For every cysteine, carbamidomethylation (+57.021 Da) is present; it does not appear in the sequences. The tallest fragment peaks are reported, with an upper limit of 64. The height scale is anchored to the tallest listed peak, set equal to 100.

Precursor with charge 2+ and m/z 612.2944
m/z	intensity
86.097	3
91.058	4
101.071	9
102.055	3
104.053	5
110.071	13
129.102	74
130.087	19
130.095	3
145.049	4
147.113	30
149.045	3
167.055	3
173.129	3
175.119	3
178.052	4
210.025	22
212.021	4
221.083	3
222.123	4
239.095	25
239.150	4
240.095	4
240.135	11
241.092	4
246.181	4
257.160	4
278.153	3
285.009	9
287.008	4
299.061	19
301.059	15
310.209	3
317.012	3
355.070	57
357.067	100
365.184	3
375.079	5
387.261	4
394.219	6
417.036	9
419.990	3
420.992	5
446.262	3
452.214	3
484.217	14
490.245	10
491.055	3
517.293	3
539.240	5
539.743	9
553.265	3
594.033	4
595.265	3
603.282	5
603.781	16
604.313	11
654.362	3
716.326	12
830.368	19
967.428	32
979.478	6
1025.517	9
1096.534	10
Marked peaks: 129.102 is y1-H2O, 967.428 is y8, 147.113 is y1, 130.087 is y1-NH3, 830.368 is y7, 603.781 is precursor-NH3++, 484.217 is y8++, 110.071 is immonium H, 716.326 is y6, 240.135 is b2-NH3, 101.071 is immonium Q, 394.219 is b3, 539.240 is b9++, 104.053 is immonium M, 257.160 is b2, 239.150 is b2-H2O, 278.153 is y2, 365.184 is y3, 553.265 is y5, 452.214 is y4
Assignment: KQHNYTSSMK (0.99)
Modified residues: none | Calculated monoisotopic mass: 1222.5765 Da | Matched intensity: 40% | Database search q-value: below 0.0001 | Protein match: Protein smoothened (smo, P91682) | Taxon: Drosophila melanogaster | Order not shown by the fragments: K1-Q2
Looks chimeric with: KAEELHAAEVK [z=2] - 246.181 is y2, 446.262 is y4, 517.293 is y5, 979.478 is b9, 1025.517 is y9

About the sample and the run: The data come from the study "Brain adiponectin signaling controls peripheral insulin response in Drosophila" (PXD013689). This one is from Drosophila melanogaster. Sample details: material: whole larvae lysate; extract: anti-Myc immunoprecipitation. The protein sample was treated with trypsin for digestion. The instrument was Q Exactive.